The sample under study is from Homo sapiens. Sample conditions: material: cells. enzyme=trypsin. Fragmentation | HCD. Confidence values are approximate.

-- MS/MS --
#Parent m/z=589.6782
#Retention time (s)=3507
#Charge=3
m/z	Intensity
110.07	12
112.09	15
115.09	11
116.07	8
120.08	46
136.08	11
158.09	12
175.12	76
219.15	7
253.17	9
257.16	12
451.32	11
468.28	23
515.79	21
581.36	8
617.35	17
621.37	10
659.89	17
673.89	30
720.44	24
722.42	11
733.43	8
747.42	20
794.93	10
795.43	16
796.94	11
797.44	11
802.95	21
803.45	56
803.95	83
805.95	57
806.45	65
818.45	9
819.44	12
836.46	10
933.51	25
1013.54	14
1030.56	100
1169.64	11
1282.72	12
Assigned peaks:
175.12,y1
621.37,y5
722.42,y6
836.46,y7
933.51,y8
1030.56,y9
515.79,y9++
468.28,b1
581.36,b2
617.35,b8++
673.89,b9++
747.42,b10++
158.09,y1-NH3
257.16,y2-NH3
818.45,y7-H2O
819.44,y7-NH3
1013.54,y9-NH3
1169.64,y10-NH3
1282.72,y11-NH3
720.44,b3-NH3
112.09,immonium R-NH3
120.08,immonium F
136.08,immonium Y
Rank 1: (+304.21)-YLRPPNTSLFVR
Confidence in the match: high
Molecular formula: C76[13C]7H132N20[15N]2O20 | Error: -2.0 ppm | Share of listed intensity explained: 56% | Bonds covered: 11 of 11 | From protein: Serine/arginine-rich splicing factor 10 (SRSF10, O75494) | Protein's organism: Homo sapiens | Order not shown by the fragments: none